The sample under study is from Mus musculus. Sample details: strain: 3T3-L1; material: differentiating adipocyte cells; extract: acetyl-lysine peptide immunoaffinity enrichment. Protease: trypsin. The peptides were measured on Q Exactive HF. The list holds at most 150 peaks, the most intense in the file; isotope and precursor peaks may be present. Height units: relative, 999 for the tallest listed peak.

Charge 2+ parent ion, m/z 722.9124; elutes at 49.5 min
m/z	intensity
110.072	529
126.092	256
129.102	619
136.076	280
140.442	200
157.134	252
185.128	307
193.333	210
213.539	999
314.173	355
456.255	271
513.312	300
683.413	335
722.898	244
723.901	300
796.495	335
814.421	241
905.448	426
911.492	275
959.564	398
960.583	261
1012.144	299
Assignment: KEDLYLK(+42.01)PIQR (0.90)
Modified residues: acetylation on K7; Molecular formula: C66H109N17O19; Calculated monoisotopic mass: 1443.8086 Da; Precursor error: +1.2 ppm; Explained intensity: 25%; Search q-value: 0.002; Measured neutral mass: 1443.810 Da; Order taken from the database: K1-L4, P8-R11
What each peak is: 126.092 imm K(ac)-17, 136.076 imm Y, 513.312 y4, 683.413 y5, 796.495 y6, 959.564 y7